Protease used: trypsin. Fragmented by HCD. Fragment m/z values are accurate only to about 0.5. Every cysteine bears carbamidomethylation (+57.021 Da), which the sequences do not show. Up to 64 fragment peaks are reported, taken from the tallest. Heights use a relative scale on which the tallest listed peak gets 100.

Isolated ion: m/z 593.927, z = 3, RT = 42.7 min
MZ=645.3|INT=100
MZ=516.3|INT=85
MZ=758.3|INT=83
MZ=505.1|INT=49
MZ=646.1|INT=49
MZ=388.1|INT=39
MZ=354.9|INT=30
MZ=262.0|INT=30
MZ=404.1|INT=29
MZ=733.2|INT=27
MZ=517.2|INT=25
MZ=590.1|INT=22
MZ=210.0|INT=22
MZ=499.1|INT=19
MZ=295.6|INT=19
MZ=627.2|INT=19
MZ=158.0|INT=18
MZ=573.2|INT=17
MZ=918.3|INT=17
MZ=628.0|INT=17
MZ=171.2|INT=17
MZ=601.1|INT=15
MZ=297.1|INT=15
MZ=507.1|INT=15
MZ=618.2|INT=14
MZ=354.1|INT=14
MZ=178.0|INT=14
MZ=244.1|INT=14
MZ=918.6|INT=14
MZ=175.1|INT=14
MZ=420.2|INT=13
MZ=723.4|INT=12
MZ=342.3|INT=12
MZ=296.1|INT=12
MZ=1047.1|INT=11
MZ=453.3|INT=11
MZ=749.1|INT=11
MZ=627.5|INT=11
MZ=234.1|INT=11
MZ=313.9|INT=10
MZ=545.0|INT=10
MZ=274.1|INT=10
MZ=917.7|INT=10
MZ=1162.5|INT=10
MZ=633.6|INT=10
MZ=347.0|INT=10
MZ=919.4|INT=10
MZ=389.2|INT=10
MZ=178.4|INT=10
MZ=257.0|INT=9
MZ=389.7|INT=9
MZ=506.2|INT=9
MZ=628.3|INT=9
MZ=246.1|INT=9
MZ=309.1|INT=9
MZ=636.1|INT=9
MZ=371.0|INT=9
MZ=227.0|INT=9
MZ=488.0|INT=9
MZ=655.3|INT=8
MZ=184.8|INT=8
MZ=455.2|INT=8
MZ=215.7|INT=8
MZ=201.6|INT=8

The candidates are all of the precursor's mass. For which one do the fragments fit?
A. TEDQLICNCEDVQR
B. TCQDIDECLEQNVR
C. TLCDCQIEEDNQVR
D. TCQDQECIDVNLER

The answer is TCQDIDECLEQNVR, option B. Totals of matched b and y ions: 5 for A, 14 for B, 5 for C and 5 for D.

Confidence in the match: 99%
What each peak is: 158.0 (y1-NH3); 175.1 (y1); 234.1 (a2); 262.0 (b2); 274.1 (y2); 388.1 (y3); 389.2 (y3 iso1); 488.0 (b4-NH3); 505.1 (b4); 506.2 (b4 iso1); 516.3 (y4); 517.2 (y4 iso1); 601.1 (b5-NH3); 618.2 (b5); 645.3 (y5); 646.1 (y5 iso1); 733.2 (b6); 758.3 (y6); 1162.5 (y9)